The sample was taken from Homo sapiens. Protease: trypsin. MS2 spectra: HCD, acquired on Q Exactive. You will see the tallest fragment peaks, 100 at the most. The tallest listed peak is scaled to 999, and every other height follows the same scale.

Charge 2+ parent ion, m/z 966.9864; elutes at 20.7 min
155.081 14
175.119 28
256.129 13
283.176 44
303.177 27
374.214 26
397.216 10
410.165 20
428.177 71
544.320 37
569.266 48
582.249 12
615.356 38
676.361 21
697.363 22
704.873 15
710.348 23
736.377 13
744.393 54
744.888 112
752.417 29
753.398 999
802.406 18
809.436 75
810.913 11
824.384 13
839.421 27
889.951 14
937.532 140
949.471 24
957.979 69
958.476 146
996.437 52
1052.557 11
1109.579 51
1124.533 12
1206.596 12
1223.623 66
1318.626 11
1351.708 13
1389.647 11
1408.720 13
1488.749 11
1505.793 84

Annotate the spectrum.
| m/z | ion |
|---|---|
| 175.12 | y1 +R |
| 303.18 | y3 +GA |
| 374.21 | y4 +A |
| 544.32 | y6 +GL |
| 615.36 | y7 +A |
| 752.42 | y8 +H |
| 809.44 | y9 +G |
| 937.53 | y10 +K |
| 1052.56 | y11 +D |
| 1109.58 | y12 +G |
| 1223.62 | y13 +N |
| 1351.71 | y14 +K |
| 676.36 | y14++ |
| 704.87 | y15++ +G |
| 1505.79 | y16 +P |
| 753.40 | y16++ |
| 810.91 | y17++ +D |
| 839.42 | y18++ +G |
| 889.95 | y19++ +T |
| 155.08 | b2 +GP |
| 256.13 | b3 +T |
| 428.18 | b5 +GD |
| 582.25 | b7 +PG |
| 710.35 | b8 +K |
| 824.38 | b9 +N |
| 996.44 | b11 +GD |
| 1124.53 | b12 +K |
| 1389.65 | b15 +GHA |
| 1206.60 | y13-NH3 |
| 744.39 | y16-H2O++ |
| 744.89 | y16-NH3++ |
| 802.41 | y17-NH3++ |
| 410.17 | b5-H2O |
| 957.98 | p-H2O++ |
| 958.48 | p-NH3++ |
| 283.18 | int PGK |
| 397.22 | int PGKN |
| 569.27 | int PGKNGD |

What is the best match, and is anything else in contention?
GPTGDPGKNGDKGHAGLAGAR
Estimated confidence: high, 99%

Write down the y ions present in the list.
y1, y3, y4, y6, y7, y8, y9, y10, y11, y12, y13, y14, y15, y16, y17, y18 and y19.

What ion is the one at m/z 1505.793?
Ion: y16. m/z: 1505.793. Corresponds to the last 16 residues (PGKNGDKGHAGLAGAR), charge 1+.

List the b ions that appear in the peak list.
b2, b3, b5, b7, b8, b9, b11, b12 and b15.

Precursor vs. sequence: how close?
Against the calculated m/z of 966.9854, the error is +1.1 ppm.